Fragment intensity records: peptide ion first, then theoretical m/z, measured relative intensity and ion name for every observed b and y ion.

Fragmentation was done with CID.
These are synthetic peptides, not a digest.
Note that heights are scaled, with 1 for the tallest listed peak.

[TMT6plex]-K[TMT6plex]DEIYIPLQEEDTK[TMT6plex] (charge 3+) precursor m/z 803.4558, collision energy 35
<pre>
351.731   0.140 b2(2+)
376.276   0.060 y1
416.252   0.140 b3(2+)
472.794   0.170 b4(2+)
477.323   0.180 y2
489.751   0.010 y6(2+)
546.293   0.010 y7(2+)
554.326   0.460 b5(2+)
587.428   0.030 b1
592.350   0.110 y3
594.819   0.210 y8(2+)
610.868   1.000 b6(2+)
651.361   0.030 y9(2+)
659.395   0.080 b7(2+)
702.455   0.050 b2
715.937   0.100 b8(2+)
721.393   0.170 y4
732.893   0.020 y10(2+)
779.966   0.110 b9(2+)
789.435   0.020 y11(2+)
831.498   0.020 b3
844.487   0.120 b10(2+)
850.436   0.190 y5
909.008   0.090 b11(2+)
944.582   0.050 b4
966.522   0.170 b12(2+)
978.494   0.080 y6
1017.046   0.020 b13(2+)
1091.578   0.050 y7
1107.645   0.120 b5
1188.631   0.510 y8
1220.729   0.350 b6
1301.715   0.020 y9
1430.866   0.020 b8
</pre>

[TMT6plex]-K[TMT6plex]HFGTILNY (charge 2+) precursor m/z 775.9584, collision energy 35
<pre>
464.792   0.030 b4(2+)
515.316   0.220 b5(2+)
571.858   0.430 b6(2+)
587.428   0.060 b1
628.400   0.490 b7(2+)
685.421   1.000 b8(2+)
724.487   0.060 b2
827.430   0.010 y7
871.555   0.030 b3
928.577   0.010 b4
964.489   0.040 y8
1029.625   0.010 b5
1142.709   0.020 b6
1255.793   0.020 b7
</pre>

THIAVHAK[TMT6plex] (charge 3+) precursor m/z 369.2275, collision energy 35
<pre>
239.114   0.350 b2
292.690   0.310 y3(2+)
330.185   0.400 b6(2+)
342.224   0.110 y4(2+)
352.198   0.260 b3
376.276   0.130 y1
377.742   0.130 y5(2+)
423.235   0.020 b4
434.284   1.000 y6(2+)
447.313   0.410 y2
502.814   0.030 y7(2+)
522.303   0.100 b5
584.372   0.030 y3
</pre>

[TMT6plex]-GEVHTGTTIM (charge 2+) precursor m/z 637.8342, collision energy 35
<pre>
263.142   0.065 y2
377.208   0.129 b5(2+)
405.719   0.129 b6(2+)
416.234   0.194 b2
456.243   0.452 b7(2+)
465.238   0.032 y4
506.767   0.936 b8(2+)
515.303   0.161 b3
522.259   0.032 y5
563.309   1.000 b9(2+)
623.307   0.194 y6
652.362   0.581 b4
753.409   0.194 b5
760.366   0.065 y7
810.431   0.097 b6
859.434   0.097 y8
911.478   0.129 b7
1012.526   0.065 b8
</pre>

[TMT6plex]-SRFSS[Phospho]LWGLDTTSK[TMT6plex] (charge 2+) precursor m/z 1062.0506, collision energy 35
<pre>
317.202   0.010 b1
376.276   0.420 y1
463.308   0.440 y2
473.303   0.190 b2
475.771   0.030 y7(2+)
564.355   0.110 y3
587.286   0.040 b7(2+)
615.797   0.050 b8(2+)
620.372   0.070 b3
625.353   0.030 y9(2+)
665.403   1.000 y4
672.339   0.120 b9(2+)
707.404   0.120 b4
708.852   0.020 y10(2+)
729.853   0.020 b10(2+)
752.368   0.020 y11(2+)
780.430   0.230 y5
825.903   0.080 y12(2+)
830.900   0.070 b12(2+)
874.402   0.510 b5
893.514   0.180 y6
903.953   0.110 y13(2+)
950.536   0.510 y7
987.486   0.160 b6
1136.615   0.380 y8
1173.566   0.200 b7
1230.587   0.070 b8
1249.699   0.360 y9
1343.671   0.160 b9
1416.697   0.060 y10
1458.698   0.450 b10
1503.729   0.030 y11
1559.746   0.030 b11
1650.798   0.150 y12
1660.793   0.080 b12
1747.825   0.060 b13
</pre>

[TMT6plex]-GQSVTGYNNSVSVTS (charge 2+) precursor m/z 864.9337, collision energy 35
<pre>
393.198   0.187 y4
415.250   0.062 b2
492.266   0.031 y5
502.282   0.094 b3
601.351   0.656 b4
693.341   0.062 y7
702.398   0.469 b5
759.420   0.469 b6
807.384   0.281 y8
922.483   0.594 b7
970.448   0.031 y9
1027.469   0.094 y10
1036.526   0.156 b8
1128.517   0.250 y11
1150.569   0.156 b9
1237.601   0.125 b10
1314.617   0.031 y13
1336.669   1.000 b11
1423.702   0.125 b12
1522.770   0.062 b13
</pre>

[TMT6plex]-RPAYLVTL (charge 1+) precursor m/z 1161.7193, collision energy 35
<pre>
332.218   0.108 y3
386.271   0.731 b1
445.302   0.215 y4
483.324   0.021 b2
554.361   0.118 b3
608.365   0.011 y5
679.403   0.011 y6
717.424   0.301 b4
776.455   0.333 y7
830.509   0.495 b5
929.577   0.656 b6
1030.625   1.000 b7
</pre>

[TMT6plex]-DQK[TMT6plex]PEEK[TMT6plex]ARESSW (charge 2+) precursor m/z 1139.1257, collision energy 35
<pre>
345.197   0.013 b1
664.305   0.038 y5
724.373   0.013 y10(2+)
735.342   0.013 y6
771.958   0.013 b7(2+)
830.514   0.101 b3
885.527   0.076 b9(2+)
903.002   0.114 y11(2+)
927.566   0.038 b4
950.049   0.139 b10(2+)
967.031   1.000 y12(2+)
993.565   0.063 b11(2+)
1037.081   0.101 b12(2+)
1056.609   0.114 b5
1092.600   0.177 y7
1185.652   0.127 b6
1221.642   0.190 y8
1447.738   0.316 y10
1613.947   0.025 b8
1933.054   0.051 y12
</pre>

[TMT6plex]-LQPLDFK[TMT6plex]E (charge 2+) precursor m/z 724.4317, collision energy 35
<pre>
343.254   0.320 b1
440.753   0.020 y5(2+)
471.313   0.590 b2
489.279   0.040 y6(2+)
505.318   0.130 y2
553.308   0.040 y7(2+)
568.366   0.030 b3
650.905   0.190 b7(2+)
652.387   1.000 y3
681.450   0.130 b4
767.414   0.090 y4
796.477   0.800 b5
880.498   0.050 y5
943.545   0.040 b6
977.551   0.870 y6
1105.609   0.130 y7
</pre>

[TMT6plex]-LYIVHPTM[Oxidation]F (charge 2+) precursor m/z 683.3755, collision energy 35
<pre>
313.122   0.100 y2
343.254   0.040 b1
414.169   0.050 y3
428.268   0.110 b5(2+)
430.720   0.010 y7(2+)
476.795   0.010 b6(2+)
506.318   0.050 b2
511.222   0.640 y4
512.252   0.190 y8(2+)
527.318   0.170 b7(2+)
600.836   0.640 b8(2+)
619.402   0.120 b3
648.281   0.080 y5
718.470   0.420 b4
747.349   0.020 y6
855.529   1.000 b5
860.433   0.010 y7
1023.497   0.030 y8
1053.629   0.020 b7
</pre>

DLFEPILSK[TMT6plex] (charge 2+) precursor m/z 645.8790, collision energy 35
<pre>
229.118   0.040 b2
376.276   0.400 y1
393.768   0.200 y5(2+)
463.308   0.370 y2
505.229   0.430 b4
531.823   0.160 y7(2+)
576.392   0.160 y3
588.365   0.020 y8(2+)
602.282   0.040 b5
689.476   0.040 y4
715.366   0.090 b6
786.529   1.000 y5
828.450   0.300 b7
915.571   0.310 y6
1062.640   0.010 y7
</pre>

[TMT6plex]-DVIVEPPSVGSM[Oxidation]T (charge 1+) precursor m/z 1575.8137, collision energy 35
<pre>
444.266   0.030 b2
557.350   0.190 b3
656.418   0.230 b4
694.308   0.020 y7
785.461   1.000 b5
791.360   0.780 y8
882.513   0.090 b6
920.403   0.030 y9
1019.471   0.010 y10
1066.598   0.050 b8
1165.667   0.180 b9
1222.688   0.040 b10
1309.720   0.050 b11
1456.755   0.060 b12
</pre>

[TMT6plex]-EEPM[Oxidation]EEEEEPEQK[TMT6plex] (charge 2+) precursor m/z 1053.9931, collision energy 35
<pre>
359.213   0.030 b1
376.276   0.050 y1
488.255   0.380 b2
504.334   0.150 y2
585.308   0.020 b3
633.377   0.010 y3
730.430   1.000 y4
732.344   0.010 b4
810.369   0.030 y11(2+)
859.472   0.170 y5
861.386   0.050 b5
988.515   0.220 y6
990.429   0.200 b6
1117.557   0.110 y7
1119.471   0.060 b7
1246.600   0.120 y8
1248.514   0.090 b8
1375.643   0.060 y9
1377.557   0.340 b9
1474.609   0.010 b10
1522.678   0.030 y10
1603.652   0.130 b11
1619.731   0.210 y11
1748.773   0.030 y12
</pre>

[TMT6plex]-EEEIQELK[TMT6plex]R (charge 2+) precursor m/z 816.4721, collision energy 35
<pre>
359.213   0.312 b1
488.255   0.375 b2
508.327   0.188 y6(2+)
532.377   0.104 y2
572.848   0.396 y7(2+)
617.298   0.750 b3
637.369   0.583 y8(2+)
645.461   0.667 y3
729.416   1.000 b8(2+)
730.382   0.562 b4
774.503   0.292 y4
858.441   0.375 b5
902.562   0.229 y5
987.483   0.688 b6
1015.646   0.458 y6
1100.567   0.208 b7
1144.689   0.354 y7
1273.731   0.271 y8
1457.825   0.500 b8
</pre>